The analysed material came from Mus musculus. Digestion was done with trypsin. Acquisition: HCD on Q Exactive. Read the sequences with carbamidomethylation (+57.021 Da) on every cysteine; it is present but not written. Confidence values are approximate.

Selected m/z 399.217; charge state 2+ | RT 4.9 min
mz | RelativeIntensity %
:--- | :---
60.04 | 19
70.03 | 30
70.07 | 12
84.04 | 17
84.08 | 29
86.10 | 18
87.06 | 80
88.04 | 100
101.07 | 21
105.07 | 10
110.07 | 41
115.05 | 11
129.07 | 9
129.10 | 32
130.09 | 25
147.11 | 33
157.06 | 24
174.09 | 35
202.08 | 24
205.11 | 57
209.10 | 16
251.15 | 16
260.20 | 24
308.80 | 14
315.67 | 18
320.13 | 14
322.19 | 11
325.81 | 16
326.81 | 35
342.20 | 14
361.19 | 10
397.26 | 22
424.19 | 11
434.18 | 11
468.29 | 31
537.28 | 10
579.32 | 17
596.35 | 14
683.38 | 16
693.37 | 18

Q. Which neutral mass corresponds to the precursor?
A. Applying (m/z − 1.00728) × 2 yields 796.419 Da.

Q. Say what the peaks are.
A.
imm. S: 60.04
imm. Q-NH3: 84.04
imm. K-NH3: 84.08
imm. L/I: 86.10
a1: 87.06
imm. Q: 101.07
imm. H: 110.07
y1-H2O: 129.10
y1-NH3: 130.09
y1: 147.11
a2: 174.09
b2: 202.08
AH internal: 209.10
HL internal: 251.15
y2: 260.20
AHL internal: 322.19
y6++: 342.20
y3: 397.26
SQAH internal: 424.19
y4: 468.29
y5-NH3: 579.32
y5: 596.35
y6: 683.38

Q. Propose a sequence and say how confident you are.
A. NSQAHLK - high

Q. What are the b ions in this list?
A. b2.

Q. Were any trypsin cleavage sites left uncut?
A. Zero.

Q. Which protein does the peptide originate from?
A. Myosin-6 (Myh6, Q02566), residues 1647 to 1653 (not unique: other genes encoding it, 1).

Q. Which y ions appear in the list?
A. y1, y2, y3, y4, y5 and y6.